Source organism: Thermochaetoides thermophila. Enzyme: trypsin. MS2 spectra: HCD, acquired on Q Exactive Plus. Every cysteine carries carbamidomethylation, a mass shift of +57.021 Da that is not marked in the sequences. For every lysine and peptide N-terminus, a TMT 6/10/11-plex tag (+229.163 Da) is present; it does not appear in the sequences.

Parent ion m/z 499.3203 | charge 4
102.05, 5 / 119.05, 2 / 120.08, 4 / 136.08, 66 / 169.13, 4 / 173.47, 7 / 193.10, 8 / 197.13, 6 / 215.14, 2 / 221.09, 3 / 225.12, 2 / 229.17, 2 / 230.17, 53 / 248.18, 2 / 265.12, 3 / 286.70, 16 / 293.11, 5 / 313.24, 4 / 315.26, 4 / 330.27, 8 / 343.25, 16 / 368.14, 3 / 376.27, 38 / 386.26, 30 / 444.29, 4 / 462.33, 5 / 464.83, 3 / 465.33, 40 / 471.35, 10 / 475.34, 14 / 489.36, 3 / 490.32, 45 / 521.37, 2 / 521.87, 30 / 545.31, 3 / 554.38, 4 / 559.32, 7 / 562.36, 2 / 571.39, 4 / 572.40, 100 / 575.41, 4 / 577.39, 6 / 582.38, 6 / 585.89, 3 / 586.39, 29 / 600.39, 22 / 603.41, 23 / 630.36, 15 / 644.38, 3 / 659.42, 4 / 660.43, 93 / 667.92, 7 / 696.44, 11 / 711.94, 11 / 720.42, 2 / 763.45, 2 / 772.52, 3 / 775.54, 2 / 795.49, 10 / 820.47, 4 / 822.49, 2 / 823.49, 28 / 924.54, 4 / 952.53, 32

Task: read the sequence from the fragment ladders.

For the precursor at m/z 499.3203 in charge state 4+, the neutral mass is 1993.252 Da.

y series from the C-terminal end, starting value H2O + H+ (19.018):
y1 376.27: +357.25 = K(+229.16)
y2 475.34: +99.07 = V
y3 572.40: +97.06 = P
Interval from the last y ion to the full peptide (MH+): 1421.86 = residues not identified by this step

b ions read from the N-terminal end; the starting point is a proton (1.007):
b1 343.25: +342.24 = L/I with the terminal +229.16
b2 490.32: +147.07 = F
b3 603.41: +113.09 = L/I
b4 660.43: +57.02 = G
b5 823.49: +163.06 = Y
b6 952.53: +129.04 = E

From b 952.53, y 572.40 and the neutral mass: 470.34 = maybe K(+229.16) + L/I; order not shown

Putting the steps together: LFLGYE[470.34 Da]PVK. This is not a full sequence. Any L could be I.

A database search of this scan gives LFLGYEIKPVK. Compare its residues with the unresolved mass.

- IK[+229.1629]: calculated 470.342, observed 470.34
The peptide's calculated mass is 1993.258 Da.

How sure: 0.99
Annotated peaks: {"102.05": "E immonium", "120.08": "F immonium", "136.08": "Y immonium", "169.13": "int(PV-CO)", "193.10": "int(GY-CO)", "197.13": "int(PV)", "221.09": "int(GY)", "230.17": "whole tag", "265.12": "int(YE-CO)", "286.70": "y3++", "293.11": "int(YE)", "315.26": "a1", "343.25": "b1", "376.27": "y1", "462.33": "a2", "465.33": "y4++", "471.35": "int(IK)", "475.34": "y2", "490.32": "b2", "521.87": "y5++", "554.38": "y3-H2O", "572.40": "y3", "575.41": "a3", "577.39": "y6-H2O++", "582.38": "int(EIK-H2O)", "586.39": "y6++", "600.39": "int(EIK)", "603.41": "b3", "660.43": "b4", "667.92": "y7++", "696.44": "y8++", "711.94": "b8++", "763.45": "int(YEIK)", "795.49": "a5", "823.49": "b5", "924.54": "a6", "952.53": "b6"}